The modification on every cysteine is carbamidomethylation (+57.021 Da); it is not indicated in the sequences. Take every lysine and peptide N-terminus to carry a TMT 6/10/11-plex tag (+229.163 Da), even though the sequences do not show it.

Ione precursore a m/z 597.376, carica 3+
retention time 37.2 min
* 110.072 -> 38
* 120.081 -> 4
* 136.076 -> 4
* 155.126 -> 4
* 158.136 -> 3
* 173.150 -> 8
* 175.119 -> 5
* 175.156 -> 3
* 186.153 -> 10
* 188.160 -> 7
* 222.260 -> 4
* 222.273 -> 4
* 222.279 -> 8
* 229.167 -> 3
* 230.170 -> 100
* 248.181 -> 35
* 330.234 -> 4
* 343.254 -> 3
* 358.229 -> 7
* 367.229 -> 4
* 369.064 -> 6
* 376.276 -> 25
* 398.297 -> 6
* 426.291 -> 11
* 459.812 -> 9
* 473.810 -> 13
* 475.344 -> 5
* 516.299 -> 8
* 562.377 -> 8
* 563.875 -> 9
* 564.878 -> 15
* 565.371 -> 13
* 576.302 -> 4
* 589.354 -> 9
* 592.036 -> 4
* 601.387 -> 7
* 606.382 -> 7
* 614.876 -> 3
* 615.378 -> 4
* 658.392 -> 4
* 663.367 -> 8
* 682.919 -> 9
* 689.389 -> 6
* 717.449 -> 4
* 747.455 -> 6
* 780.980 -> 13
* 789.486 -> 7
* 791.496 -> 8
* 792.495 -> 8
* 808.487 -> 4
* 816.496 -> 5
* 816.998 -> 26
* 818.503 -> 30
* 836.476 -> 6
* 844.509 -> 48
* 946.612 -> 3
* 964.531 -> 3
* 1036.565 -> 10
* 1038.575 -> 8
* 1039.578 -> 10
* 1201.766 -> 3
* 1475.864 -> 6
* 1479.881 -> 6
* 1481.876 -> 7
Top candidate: PVYKPGQSVK - confident
PTMs: only the fixed ones; Elemental formula: C75[13C]12H143N16[15N]3O20; Bonds covered: 7 of 9; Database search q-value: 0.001; Residues the ladder does not order: P1-V2, G6-Q7
Fragment ions: 230.170 tag ion; 844.509 y6; 376.276 y1; 473.810 b4++; 426.291 b2; 589.354 b3; 682.919 y8++; 562.377 y3; 601.387 y7++; 398.297 a2; 747.455 y5; 475.344 y2; 658.392 b8++; 717.449 internal-VYKP; 136.076 imm(Y); 615.378 b7++ iso1; 614.876 b7++; 946.612 b4; 1201.766 y7

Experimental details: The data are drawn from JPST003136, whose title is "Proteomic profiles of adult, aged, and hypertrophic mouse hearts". The sample was sourced from Mus musculus. Sample details: strain: C57BL/6J; material: heart left ventricle. Digestion enzyme: trypsin. The mass spectrometer used was Q Exactive, with HCD as the fragmentation method.